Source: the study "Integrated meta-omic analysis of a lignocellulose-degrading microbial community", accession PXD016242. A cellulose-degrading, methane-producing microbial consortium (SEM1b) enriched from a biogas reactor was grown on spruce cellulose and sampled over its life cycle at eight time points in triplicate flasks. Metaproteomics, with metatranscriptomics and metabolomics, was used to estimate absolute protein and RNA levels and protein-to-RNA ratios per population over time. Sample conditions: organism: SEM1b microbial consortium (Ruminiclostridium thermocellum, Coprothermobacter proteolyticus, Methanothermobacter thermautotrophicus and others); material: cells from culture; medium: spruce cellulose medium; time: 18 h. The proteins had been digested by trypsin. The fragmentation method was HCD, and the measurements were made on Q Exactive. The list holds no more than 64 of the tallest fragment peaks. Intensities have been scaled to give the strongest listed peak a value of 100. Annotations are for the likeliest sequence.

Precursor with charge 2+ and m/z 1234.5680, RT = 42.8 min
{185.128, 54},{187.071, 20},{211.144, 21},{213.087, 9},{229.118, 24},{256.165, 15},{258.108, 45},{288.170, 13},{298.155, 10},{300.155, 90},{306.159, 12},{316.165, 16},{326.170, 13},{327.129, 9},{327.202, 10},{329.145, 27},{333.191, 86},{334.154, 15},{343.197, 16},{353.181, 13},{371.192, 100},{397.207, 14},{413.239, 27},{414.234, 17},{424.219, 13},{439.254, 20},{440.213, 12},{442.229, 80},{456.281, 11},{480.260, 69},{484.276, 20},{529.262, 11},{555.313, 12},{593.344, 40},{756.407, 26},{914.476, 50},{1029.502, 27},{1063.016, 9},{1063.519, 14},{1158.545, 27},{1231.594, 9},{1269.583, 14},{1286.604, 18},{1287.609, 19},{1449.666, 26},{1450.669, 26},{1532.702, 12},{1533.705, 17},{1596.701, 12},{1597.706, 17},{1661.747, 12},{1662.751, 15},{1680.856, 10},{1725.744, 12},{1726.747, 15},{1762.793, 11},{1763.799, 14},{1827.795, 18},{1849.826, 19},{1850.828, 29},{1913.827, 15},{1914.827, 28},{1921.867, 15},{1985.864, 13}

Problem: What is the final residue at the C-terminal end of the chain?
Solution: K = lysine.

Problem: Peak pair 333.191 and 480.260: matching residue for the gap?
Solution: The peaks are 147.069 apart, matching phenylalanine (F) with residue mass 147.068.

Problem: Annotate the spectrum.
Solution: 333.19 -> y(2) | 480.26 -> y(3) | 593.34 -> y(4) | 756.41 -> y(5) | 914.48 -> y(7) | 1029.50 -> y(8) | 1158.55 -> y(9) | 1286.60 -> y(10) | 1449.67 -> y(11) | 1596.70 -> y(12) | 1725.74 -> y(13) | 1913.83 -> y(15) | 185.13 -> b(2) | 413.24 -> b(4) | 484.28 -> b(5) | 555.31 -> b(6) | 316.17 -> y(2)-17 | 1269.58 -> y(10)-17 | 1532.70 -> y(12)-64 | 1661.75 -> y(13)-64 | 1762.79 -> y(14)-64 | 1849.83 -> y(15)-64 | 456.28 -> a(5) | 258.11 -> int DAA | 300.16 -> int AID | 371.19 -> int AIDA | 424.22 -> int YLF | 1287.61 -> y(10) M+1 | 1450.67 -> y(11) M+1 | 1533.71 -> y(12)-64 M+1 | 1597.71 -> y(12) M+1 | 1662.75 -> y(13)-64 M+1 | 1726.75 -> y(13) M+1 | 1763.80 -> y(14)-64 M+1 | 1850.83 -> y(15)-64 M+1 | 1914.83 -> y(15) M+1

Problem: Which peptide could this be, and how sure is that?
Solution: LAIDAASTEM[Oxidation]YQEDGTYLFWK
Estimated probability: 98%